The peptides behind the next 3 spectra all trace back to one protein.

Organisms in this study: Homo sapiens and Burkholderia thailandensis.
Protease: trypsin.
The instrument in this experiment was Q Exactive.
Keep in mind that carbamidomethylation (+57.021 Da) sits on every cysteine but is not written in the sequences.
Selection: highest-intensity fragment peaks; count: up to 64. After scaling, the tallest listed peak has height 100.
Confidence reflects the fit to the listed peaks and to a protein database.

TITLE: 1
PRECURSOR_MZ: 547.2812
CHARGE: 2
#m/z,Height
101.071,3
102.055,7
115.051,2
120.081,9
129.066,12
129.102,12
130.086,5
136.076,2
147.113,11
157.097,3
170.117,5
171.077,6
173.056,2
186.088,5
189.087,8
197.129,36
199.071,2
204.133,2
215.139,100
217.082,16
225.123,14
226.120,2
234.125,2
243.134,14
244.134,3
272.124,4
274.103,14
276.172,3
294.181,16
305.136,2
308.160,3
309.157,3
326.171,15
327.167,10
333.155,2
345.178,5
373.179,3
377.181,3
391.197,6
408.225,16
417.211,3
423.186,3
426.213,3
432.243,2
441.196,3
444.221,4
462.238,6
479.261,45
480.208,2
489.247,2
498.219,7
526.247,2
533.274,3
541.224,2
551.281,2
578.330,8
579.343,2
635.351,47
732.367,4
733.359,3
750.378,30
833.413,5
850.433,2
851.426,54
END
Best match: EITDGVANFK - confident
Ion assignments: a1+ (102.055), imm F (120.081), y1-H2O+ (129.102), y1-NH3+ (130.086), y1+ (147.113), int(GV) (157.097), int(DG) (173.056), int(AN) (186.088), int(TD-CO) (189.087), int(TD-H2O) (199.071), a2+ (215.139), int(TD) (217.082), b2-H2O+ (225.123), b2+ (243.134), int(DGV) (272.124), int(TDG) (274.103), y2-H2O+ (276.172), y2+ (294.181), b3-H2O+ (326.171), int(ANF) (333.155), y3-NH3+ (391.197), y3+ (408.225), y8-H2O++ (417.211), y8++ (426.213), b4-H2O+ (441.196), y4-NH3+ (462.238), y4+ (479.261), b5-H2O+ (498.219), y5+ (578.330), y6+ (635.351), y7-H2O+ (732.367), y7+ (750.378), y8-H2O+ (833.413), y8+ (851.426)

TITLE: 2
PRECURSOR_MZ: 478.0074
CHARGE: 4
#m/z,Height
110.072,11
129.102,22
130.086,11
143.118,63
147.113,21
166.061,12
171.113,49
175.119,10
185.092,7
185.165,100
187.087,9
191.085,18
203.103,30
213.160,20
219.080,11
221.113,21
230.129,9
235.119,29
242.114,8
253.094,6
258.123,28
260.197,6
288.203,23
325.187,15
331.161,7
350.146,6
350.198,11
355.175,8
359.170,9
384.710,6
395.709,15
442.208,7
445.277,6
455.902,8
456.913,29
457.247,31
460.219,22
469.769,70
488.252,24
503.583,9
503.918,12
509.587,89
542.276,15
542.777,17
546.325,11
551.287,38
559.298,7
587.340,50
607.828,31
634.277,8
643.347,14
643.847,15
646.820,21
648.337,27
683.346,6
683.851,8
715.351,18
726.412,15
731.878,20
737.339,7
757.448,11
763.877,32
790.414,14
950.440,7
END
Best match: LVAVPHDKVCPM(ox)TANIK - confident
Ion assignments: imm H (110.072), y1-H2O+ (129.102), y1-NH3+ (130.086), y1+ (147.113), a2+ (185.165), b2+ (213.160), y2+ (260.197), int(PHD) (350.146), y7++ (395.709), y4+ (445.277), y13+++ (509.587), y5+ (546.325), y11++ (646.820), y12++ (715.351), y7-CH4SO+ (726.412), y13-CH4SO++ (731.878), int(PHDKVC) (737.339), y13++ (763.877), y7+ (790.414), y8+ (950.440)

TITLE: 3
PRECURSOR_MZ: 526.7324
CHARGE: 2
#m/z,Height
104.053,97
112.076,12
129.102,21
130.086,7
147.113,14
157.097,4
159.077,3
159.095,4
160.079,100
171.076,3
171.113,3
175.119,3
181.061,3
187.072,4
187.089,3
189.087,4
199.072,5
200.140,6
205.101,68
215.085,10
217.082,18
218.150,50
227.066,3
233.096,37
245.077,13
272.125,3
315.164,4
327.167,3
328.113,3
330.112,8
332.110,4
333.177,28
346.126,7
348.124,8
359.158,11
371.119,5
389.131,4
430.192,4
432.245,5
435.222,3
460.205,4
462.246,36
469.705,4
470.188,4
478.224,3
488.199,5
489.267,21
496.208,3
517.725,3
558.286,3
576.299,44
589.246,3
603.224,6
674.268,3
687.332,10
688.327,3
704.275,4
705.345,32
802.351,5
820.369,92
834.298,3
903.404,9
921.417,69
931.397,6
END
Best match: MTDESGVDAK - confident
Ion assignments: imm M (104.053), y1-H2O+ (129.102), y1-NH3+ (130.086), y1+ (147.113), int(GV) (157.097), int(DA-CO) (159.077), int(DA) (187.072), int(TD-CO) (189.087), int(TD-H2O) (199.072), y2-H2O+ (200.140), a2+ (205.101), b2-H2O+ (215.085), int(TD) (217.082), y2+ (218.150), int(DE-H2O) (227.066), b2+ (233.096), int(DE) (245.077), int(GVD) (272.125), y3-H2O+ (315.164), int(TDE-H2O) (328.113), b3-H2O+ (330.112), int(DES) (332.110), y3+ (333.177), int(TDE) (346.126), b3+ (348.124), int(SGVD) (359.158), int(DESG) (389.131), y4+ (432.245), y5+ (489.267), parent-H2O++ (517.725), y6-H2O+ (558.286), y6+ (576.299), y7-H2O+ (687.332), y7+ (705.345), y8-H2O+ (802.351), y8+ (820.369), y9-H2O+ (903.404), y9+ (921.417)

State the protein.
Inorganic pyrophosphatase (ppa, A0AAW9D400, Burkholderia thailandensis).

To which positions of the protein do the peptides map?
MTDESGVDAK (96-105), LVAVPHDKVCPMTANIK (106-122), EITDGVANFK (165-174).

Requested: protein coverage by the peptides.
Together they cover 37 out of 175 residues (21%).